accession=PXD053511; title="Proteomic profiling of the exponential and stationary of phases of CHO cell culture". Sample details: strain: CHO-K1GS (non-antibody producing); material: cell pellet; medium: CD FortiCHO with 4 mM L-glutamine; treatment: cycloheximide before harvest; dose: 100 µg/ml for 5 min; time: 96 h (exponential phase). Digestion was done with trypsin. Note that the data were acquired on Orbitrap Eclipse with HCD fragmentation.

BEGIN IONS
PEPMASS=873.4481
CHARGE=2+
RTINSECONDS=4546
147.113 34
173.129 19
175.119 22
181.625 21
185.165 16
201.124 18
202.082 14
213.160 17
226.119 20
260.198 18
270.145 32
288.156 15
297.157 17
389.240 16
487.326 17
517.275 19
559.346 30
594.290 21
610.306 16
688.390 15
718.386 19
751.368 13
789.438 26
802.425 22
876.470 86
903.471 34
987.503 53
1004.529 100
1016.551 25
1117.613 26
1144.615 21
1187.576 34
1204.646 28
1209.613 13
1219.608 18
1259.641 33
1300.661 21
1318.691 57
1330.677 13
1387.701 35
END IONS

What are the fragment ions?
y1 147.113
y2-NH3 201.124
b3-H2O 270.145
b3 288.156
y5 517.275
y7 802.425
y8 903.471
y9 1016.551
y11 1144.615
y12 1259.641
y13 1330.677
y14 1387.701

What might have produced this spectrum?
SSLAGADGALTWVNNAAK
Confidence: 99%

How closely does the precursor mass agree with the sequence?
Using the theoretical m/z of 873.4445, one obtains an error of +4.1 ppm.

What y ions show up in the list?
y1, y5, y7, y8, y9, y11, y12, y13 and y14.

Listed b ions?
b3.